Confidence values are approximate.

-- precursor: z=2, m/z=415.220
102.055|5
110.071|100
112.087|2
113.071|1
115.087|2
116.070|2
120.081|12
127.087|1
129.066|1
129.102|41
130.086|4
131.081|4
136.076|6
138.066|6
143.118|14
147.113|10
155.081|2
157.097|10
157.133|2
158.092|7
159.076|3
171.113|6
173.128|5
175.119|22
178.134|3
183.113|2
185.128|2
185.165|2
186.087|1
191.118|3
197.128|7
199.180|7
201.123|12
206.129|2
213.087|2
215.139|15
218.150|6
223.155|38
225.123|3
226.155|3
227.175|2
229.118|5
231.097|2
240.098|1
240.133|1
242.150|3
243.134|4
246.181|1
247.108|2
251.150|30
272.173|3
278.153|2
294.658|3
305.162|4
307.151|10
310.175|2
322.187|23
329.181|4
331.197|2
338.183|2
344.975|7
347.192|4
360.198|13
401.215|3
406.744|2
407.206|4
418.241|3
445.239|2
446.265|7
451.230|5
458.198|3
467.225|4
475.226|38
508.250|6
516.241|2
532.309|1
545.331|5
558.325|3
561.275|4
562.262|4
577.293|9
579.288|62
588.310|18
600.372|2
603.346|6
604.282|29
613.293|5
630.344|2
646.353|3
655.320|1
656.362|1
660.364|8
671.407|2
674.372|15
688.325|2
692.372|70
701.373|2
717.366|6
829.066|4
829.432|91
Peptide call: AIHEGFR 80%; something else 20%
Marked peaks:
y1 175.119
b2 185.128
b3 322.187
b4 451.230
b5 508.250
b6 655.320
y1-NH3 158.092
y2-NH3 305.162
a2 157.133
precursor 829.432
imm. E 102.055
imm. H 110.071
imm. R-NH3 112.087
imm. F 120.081

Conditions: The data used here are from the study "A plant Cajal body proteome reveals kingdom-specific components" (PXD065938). Material from Nicotiana benthamiana was analysed. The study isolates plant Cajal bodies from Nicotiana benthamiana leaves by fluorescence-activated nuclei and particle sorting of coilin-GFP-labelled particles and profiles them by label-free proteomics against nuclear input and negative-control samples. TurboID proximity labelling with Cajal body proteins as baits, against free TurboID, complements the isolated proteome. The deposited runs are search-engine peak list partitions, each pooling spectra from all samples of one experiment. Conditions of this sample: material: leaf nuclear fractions and isolated Cajal bodies; extract: fluorescence-activated sorted nuclei and particles, crosslink reversed; method: label-free, Orbitrap Exploris 480, top20 HCD; pooled peak list. Protein cleavage by trypsin. Fragments with a clear isotope pattern were recalculated as singly charged ions.